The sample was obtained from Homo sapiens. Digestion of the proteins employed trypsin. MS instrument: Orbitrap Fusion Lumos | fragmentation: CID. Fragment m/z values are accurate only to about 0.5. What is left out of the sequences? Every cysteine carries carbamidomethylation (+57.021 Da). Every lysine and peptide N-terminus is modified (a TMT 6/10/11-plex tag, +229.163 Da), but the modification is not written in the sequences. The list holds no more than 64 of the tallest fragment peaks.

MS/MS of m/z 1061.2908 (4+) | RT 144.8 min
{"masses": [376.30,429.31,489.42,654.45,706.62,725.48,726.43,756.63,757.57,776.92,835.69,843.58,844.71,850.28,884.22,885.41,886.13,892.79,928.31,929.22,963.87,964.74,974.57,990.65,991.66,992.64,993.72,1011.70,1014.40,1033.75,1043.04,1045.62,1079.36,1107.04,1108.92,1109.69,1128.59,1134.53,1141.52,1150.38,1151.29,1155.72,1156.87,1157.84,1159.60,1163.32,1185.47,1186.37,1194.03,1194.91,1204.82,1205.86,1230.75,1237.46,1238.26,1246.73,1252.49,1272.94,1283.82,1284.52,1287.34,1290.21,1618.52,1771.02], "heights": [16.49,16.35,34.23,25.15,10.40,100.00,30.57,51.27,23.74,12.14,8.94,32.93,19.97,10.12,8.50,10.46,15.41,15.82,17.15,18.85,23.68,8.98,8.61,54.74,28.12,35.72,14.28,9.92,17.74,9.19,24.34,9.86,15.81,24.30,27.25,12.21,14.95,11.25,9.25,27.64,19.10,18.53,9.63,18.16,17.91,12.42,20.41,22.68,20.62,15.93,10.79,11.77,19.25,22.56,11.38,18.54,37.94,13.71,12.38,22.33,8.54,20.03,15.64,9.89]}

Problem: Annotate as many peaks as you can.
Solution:
376.30 → y1+
489.42 → y2+
756.63 → y5+
843.58 → y6+
990.65 → y7+
1204.82 → y9+
835.69 → y13++
892.79 → y14++
1107.04 → y19++
1237.46 → y22++
1272.94 → y23++
429.31 → b2+
654.45 → b5+
725.48 → b6+
992.64 → b9+
1155.72 → b10+
1283.82 → b11+
706.62 → b12++
929.22 → b17++
1108.92 → b21++
1287.34 → b25++
974.57 → b9-H2O+
1150.38 → y20++ or b22-H2O++
726.43 → b6+ isotope
757.57 → y5+ isotope
844.71 → y6+ isotope
991.66 → y7+ isotope
993.72 → b9+ isotope
1156.87 → b10+ isotope

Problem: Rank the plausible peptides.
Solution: AQPGAAPGIYQQSAEASSSQGTAANSQSYTIM[Oxidation]SPAVLK
Probability: 0.99

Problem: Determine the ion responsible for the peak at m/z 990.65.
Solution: m/z 990.65, ion y7+, the last 7 residues (MSPAVLK), charge 1+.

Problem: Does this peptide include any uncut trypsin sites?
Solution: None.